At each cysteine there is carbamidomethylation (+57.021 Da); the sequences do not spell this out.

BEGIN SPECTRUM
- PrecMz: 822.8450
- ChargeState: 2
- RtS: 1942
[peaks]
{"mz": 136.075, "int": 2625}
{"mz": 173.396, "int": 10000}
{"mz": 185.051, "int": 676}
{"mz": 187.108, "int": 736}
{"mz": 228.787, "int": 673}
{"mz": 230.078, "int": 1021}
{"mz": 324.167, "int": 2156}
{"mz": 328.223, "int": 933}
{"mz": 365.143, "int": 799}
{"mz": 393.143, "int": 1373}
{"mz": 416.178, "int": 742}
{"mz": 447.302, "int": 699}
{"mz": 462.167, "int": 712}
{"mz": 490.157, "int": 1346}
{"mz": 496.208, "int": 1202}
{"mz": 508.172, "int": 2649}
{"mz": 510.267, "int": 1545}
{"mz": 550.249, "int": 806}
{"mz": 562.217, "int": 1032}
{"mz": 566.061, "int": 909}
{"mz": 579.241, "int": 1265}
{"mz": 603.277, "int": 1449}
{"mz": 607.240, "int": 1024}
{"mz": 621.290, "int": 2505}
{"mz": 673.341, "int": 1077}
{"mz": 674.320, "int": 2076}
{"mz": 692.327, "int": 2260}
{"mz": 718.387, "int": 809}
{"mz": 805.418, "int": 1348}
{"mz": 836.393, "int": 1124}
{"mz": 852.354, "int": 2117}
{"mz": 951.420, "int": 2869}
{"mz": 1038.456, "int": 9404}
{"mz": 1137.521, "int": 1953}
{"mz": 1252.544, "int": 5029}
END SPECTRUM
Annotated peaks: [(187.11, "y2 +PA"), (324.17, "y3 +H"), (510.27, "y5 +SV"), (673.34, "y6 +Y"), (836.39, "y7 +Y"), (951.42, "y8 +D"), (1038.46, "y9 +S"), (1137.52, "y10 +V"), (1252.54, "y11 +D"), (230.08, "b3 +DGG"), (393.14, "b4 +Y"), (508.17, "b5 +D"), (607.24, "b6 +V"), (490.16, "b5-H2O"), (579.24, "a6"), (136.08, "immonium Y")]
Peptide call: DGGYDVSDYYSVHPA
Reliability: 99%
Runners-up: -
Molecular formula: C73H97N17O27
Theoretical neutral mass: 1643.6740 Da
Precursor error: +0.9 ppm
Share of listed intensity explained: 54%
Backbone bonds with an ion: 10 of 14
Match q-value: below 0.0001
From protein: maltose alpha-D-glucosyltransferase (treS, A0A0D8FYM6)
Position in protein: 72-86
Observed mass: 1643.675 Da
Cleavage: one end was not made by the enzyme
Order not fixed by the main ion series: D1-G3, S11-V12, P14-A15

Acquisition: Sample from Ferrimicrobium acidiphilum DSM 19497. Sample conditions: run type: fraction series; strain: DSM 19497; material: cells; fraction: basic reverse phase fraction 06. Proteolysis was carried out with trypsin. Data were collected with HCD fragmentation on Orbitrap Fusion.